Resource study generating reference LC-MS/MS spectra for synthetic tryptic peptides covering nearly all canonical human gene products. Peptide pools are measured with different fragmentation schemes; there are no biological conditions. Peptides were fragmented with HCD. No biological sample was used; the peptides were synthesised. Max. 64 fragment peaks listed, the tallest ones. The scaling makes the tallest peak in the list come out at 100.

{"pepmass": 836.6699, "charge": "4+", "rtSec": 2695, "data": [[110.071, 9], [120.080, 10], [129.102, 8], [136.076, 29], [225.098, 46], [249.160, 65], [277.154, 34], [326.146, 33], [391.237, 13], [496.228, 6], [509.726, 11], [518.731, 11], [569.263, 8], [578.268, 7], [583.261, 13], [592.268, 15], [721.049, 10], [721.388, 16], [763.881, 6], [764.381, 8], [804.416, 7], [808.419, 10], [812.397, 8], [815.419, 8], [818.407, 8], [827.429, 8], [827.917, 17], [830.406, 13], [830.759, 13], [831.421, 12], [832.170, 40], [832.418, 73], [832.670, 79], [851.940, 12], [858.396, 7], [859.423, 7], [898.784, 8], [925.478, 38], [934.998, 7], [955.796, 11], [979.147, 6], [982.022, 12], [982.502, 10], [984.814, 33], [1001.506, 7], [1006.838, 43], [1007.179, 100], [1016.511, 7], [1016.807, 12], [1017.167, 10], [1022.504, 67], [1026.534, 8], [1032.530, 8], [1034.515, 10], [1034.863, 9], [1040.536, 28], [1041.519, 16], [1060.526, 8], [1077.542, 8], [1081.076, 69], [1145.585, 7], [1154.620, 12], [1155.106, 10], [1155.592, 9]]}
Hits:
1. SHTPFSQGGHFPTIFSTNPNLLLMERASTR, 0.90
Formula: C148H227N43O44S
Mass error: -1.9 ppm
Cleavages seen: 9 of 29
Measured neutral mass: 3342.650 Da
Order not fixed by the main ion series: S1-H2, P4-H10, T17-R30
Labelled peaks: {"y14++": 808.42, "y15++": 851.94, "y16++": 925.48, "y17++": 982.02, "y18++": 1032.53, "y19++": 1081.08, "y19+++": 721.05, "y20++": 1154.62, "y27+++": 1006.84, "y28+++": 1040.54, "b2": 225.10, "b3": 326.15, "b10++": 518.73, "b11++": 592.27, "y20-H2O++": 1145.59, "b10-H2O++": 509.73, "b11-H2O++": 583.26, "b15-H2O++": 812.40, "parent-H2O++++": 832.17, "parent-NH3++++": 832.42, "imm. H": 110.07, "imm. F": 120.08, "y19+++ M+1": 721.39, "parent-NH3++++ M+1": 832.67, "y27+++ M+1": 1007.18}